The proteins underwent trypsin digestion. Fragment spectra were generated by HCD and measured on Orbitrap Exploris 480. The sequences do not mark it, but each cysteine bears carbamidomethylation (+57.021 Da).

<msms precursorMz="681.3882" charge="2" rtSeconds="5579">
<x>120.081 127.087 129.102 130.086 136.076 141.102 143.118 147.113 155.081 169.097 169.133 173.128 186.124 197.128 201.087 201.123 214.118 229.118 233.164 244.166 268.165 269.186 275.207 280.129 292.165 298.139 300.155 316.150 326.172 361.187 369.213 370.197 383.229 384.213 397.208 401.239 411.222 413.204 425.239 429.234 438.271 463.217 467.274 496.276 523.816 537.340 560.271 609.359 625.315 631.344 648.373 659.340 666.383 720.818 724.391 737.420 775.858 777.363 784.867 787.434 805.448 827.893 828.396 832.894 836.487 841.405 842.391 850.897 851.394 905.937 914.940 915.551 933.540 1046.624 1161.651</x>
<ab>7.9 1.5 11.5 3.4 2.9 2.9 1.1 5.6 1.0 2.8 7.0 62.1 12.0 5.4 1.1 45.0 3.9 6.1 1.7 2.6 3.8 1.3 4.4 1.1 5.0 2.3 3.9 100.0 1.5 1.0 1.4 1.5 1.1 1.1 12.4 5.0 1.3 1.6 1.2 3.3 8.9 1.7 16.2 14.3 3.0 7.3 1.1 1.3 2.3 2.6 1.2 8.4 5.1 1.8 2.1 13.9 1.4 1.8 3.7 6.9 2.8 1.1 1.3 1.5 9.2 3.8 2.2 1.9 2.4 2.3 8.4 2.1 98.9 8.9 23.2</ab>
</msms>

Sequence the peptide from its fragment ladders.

Precursor m/z 681.3882 at 2+ works out to 1360.762 Da neutral mass.

y series, C-terminal residue first, counted from water plus a proton (19.018):
y1 147.113: +128.095 = K
y2 275.207: +128.094 = K
y3 438.271: +163.064 = Y
y4 537.340: +99.069 = V
y5 666.383: +129.043 = E
y6 737.420: +71.037 = A
y7 836.487: +99.067 = V
y8 933.540: +97.053 = P
y9 1046.624: +113.084 = L/I
y10 1161.651: +115.027 = D
From the last y ion up to MH+: 200.12 = a gap that fits L/I + S, or T + V (order open)

Starting from a proton (1.007), the b series reads from the N-terminus:
b2 201.123: +200.116 = a gap that fits L/I + S, or T + V (order open)
b3 316.150: +115.027 = D
b4 429.234: +113.084 = L/I

These singly charged ions give only part of the sequence: (200.116 Da)DLPVAEVYKK. L stands for leucine or isoleucine, which have the same mass.

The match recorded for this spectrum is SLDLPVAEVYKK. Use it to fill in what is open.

SL weighs 200.116, for the gap of 200.116.
Calculated mass 1360.760 Da; observed 1360.762 Da.

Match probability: 99%
Ion assignments: y1-H2O+ (129.102); y1-NH3+ (130.086); imm. Y (136.076); y1+ (147.113); int(PV-CO) (169.133); a2+ (173.128); int(PV) (197.128); int(AE) (201.087); b2+ (201.123); int(LD) (229.118); int(PVA) (268.165); y2+ (275.207); int(YK) (292.165); b3-H2O+ (298.139); int(VAE) (300.155); b3+ (316.150); int(DLP) (326.172); y6++ (369.213); int(PVAE) (397.208); a4+ (401.239); b4-H2O+ (411.222); int(DLPV) (425.239); b4+ (429.234); y3+ (438.271); int(AEVY) (463.217); y8++ (467.274); int(PVAEV) (496.276); y9++ (523.816); y4+ (537.340); y5-H2O+ (648.373); int(PVAEVY) (659.340); y5+ (666.383); y6+ (737.420); y7+ (836.487); y8+ (933.540); y9+ (1046.624); y10+ (1161.651)